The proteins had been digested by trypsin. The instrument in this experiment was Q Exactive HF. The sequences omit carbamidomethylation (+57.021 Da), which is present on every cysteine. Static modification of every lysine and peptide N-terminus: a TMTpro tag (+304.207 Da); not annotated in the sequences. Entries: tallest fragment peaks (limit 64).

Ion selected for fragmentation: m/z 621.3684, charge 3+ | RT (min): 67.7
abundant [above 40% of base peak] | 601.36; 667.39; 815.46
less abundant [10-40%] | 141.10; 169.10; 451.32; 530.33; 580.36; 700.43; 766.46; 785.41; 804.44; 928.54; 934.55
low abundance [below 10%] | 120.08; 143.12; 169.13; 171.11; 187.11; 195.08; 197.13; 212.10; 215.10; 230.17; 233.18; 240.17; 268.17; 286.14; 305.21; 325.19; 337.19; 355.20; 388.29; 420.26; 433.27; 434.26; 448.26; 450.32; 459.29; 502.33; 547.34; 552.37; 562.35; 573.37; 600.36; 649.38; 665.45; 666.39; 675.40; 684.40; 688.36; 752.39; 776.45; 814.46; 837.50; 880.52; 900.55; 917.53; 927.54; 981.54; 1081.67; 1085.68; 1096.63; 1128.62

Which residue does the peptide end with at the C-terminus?
K, lysine.

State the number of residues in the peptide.
13 residues in total.

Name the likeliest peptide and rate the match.
#1 PGAAVDLPAVSEK 99%

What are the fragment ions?
815.46 [b6], 667.39 [y3], 601.36 [b4], 928.54 [b7], 934.55 [y6], 169.10 [int(PA)], 451.32 [y1], 530.33 [b3], 766.46 [y4], 700.43 [b5], 580.36 [y2], 141.10 [int(PA-CO)], 837.50 [y5], 268.17 [int(PAV)], 305.21 [whole tag], 215.10 [int(VD)], 900.55 [a7], 459.29 [b2], 286.14 [int(AVD)], 917.53 [y6-NH3], 1096.63 [b9], 649.38 [y3-H2O], 562.35 [y2-H2O], 143.12 [int(AV-CO)], 355.20 [int(PAVS)], 573.37 [a4], 171.11 [int(AV)], 502.33 [a3], 187.11 [int(VS)]

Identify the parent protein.
Pyruvate kinase PKM (Pkm, P11980), residues 212 to 224; it is shared, with other genes numbering 4.

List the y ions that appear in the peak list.
y1, y2, y3, y4, y5 and y6.

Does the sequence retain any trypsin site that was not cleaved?
None were missed.